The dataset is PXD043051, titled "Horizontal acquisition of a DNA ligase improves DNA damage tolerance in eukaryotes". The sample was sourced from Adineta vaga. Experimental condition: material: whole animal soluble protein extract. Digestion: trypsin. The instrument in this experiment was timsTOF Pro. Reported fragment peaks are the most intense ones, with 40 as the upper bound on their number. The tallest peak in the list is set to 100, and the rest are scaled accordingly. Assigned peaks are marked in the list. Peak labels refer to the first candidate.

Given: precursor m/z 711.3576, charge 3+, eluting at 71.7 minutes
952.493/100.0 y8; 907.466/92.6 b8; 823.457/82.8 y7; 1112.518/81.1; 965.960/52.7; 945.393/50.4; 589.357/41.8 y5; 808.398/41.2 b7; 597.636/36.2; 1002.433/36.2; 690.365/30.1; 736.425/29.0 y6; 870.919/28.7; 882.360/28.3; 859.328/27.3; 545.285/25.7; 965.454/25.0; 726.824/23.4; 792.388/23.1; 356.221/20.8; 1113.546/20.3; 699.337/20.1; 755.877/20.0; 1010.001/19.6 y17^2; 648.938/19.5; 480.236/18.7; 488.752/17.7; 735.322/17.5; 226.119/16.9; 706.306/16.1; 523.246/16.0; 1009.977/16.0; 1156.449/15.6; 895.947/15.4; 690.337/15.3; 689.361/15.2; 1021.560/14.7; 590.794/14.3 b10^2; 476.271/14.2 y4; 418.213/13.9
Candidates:
- ITQNHVDVIC[+57.0215]ESFLESLK (99%)
Formula: C93H150N24O31S | Calculated mass: 2131.0620 Da | Mass error: -5.1 ppm | Bond coverage: 8 of 17 | Neutral mass: 2131.051 Da